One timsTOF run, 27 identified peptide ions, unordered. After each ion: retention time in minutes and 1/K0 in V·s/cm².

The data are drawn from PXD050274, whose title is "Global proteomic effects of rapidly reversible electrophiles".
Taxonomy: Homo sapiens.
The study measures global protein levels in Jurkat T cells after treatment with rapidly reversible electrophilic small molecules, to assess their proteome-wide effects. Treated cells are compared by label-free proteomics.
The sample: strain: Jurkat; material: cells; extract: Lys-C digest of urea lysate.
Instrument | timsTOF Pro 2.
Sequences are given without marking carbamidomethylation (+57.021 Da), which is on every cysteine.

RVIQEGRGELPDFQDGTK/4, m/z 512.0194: 25.0 min, 1/K0 0.846
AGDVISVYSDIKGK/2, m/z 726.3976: 28.9 min, 1/K0 1.037
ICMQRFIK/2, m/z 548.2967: 26.4 min, 1/K0 0.898
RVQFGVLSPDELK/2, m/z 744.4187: 33.3 min, 1/K0 1.042
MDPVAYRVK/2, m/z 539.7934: 22.0 min, 1/K0 0.893
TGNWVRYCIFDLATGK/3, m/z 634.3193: 40.7 min, 1/K0 0.856
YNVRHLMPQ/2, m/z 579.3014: 24.6 min, 1/K0 0.898
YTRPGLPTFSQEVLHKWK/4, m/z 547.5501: 32.2 min, 1/K0 0.820
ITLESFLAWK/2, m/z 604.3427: 47.1 min, 1/K0 0.908
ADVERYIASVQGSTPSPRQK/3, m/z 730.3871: 27.6 min, 1/K0 0.971
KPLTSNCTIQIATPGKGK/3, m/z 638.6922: 22.5 min, 1/K0 0.916
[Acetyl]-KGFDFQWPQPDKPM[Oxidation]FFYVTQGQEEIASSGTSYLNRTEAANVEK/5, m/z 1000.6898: 39.2 min, 1/K0 1.165
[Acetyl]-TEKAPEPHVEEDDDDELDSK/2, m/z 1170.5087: 23.2 min, 1/K0 1.179
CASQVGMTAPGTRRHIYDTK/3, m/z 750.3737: 19.1 min, 1/K0 0.939
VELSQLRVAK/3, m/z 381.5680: 25.3 min, 1/K0 0.717
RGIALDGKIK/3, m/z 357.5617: 20.7 min, 1/K0 0.707
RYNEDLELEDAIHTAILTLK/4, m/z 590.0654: 46.3 min, 1/K0 0.822
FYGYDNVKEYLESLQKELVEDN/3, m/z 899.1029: 50.1 min, 1/K0 0.989
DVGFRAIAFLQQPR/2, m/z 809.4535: 39.7 min, 1/K0 1.093
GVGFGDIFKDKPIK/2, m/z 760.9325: 32.8 min, 1/K0 1.066
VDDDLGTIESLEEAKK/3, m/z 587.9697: 31.8 min, 1/K0 0.900
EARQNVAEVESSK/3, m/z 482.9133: 15.3 min, 1/K0 0.759
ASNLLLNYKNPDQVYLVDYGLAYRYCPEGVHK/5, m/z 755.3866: 39.2 min, 1/K0 0.973
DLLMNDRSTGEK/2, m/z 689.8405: 22.2 min, 1/K0 0.954
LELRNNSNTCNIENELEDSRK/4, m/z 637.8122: 27.5 min, 1/K0 0.881
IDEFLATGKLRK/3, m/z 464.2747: 24.8 min, 1/K0 0.757
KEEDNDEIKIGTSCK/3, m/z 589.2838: 18.5 min, 1/K0 0.868